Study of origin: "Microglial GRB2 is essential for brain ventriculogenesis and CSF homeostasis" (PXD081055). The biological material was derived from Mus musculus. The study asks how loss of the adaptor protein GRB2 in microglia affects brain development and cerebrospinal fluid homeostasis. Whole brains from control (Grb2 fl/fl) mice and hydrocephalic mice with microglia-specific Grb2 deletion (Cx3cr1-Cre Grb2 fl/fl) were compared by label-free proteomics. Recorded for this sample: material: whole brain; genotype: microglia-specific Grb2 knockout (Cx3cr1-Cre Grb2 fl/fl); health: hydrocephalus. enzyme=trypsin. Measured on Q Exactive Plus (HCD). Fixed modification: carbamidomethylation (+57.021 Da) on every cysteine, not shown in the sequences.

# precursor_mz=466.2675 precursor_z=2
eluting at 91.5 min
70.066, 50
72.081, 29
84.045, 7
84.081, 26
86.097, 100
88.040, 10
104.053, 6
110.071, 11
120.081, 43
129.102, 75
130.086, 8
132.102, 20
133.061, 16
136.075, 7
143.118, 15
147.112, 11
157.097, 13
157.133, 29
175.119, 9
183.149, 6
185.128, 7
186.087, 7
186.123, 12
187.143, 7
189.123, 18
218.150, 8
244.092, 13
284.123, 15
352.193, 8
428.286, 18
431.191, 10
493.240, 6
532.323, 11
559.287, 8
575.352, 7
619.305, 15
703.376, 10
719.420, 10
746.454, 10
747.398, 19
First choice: DQLFPLAK, 99%
Molecular formula: C44H70N10O12; Calculated monoisotopic mass: 930.5175 Da; Share of listed intensity explained: 53%; Bonds covered: 5 of 7; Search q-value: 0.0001; Observed mass: 930.520 Da
Assigned peaks: {"imm L/I": 86.097, "y_1-18": 129.102, "imm P": 70.066, "imm F": 120.081, "imm K-17": 84.081, "y_4": 428.286, "b_2": 244.092, "y_1": 147.112, "a_1": 88.040, "y_2": 218.150, "y_1-17": 130.086, "y_5": 575.352, "imm Q-17": 84.045}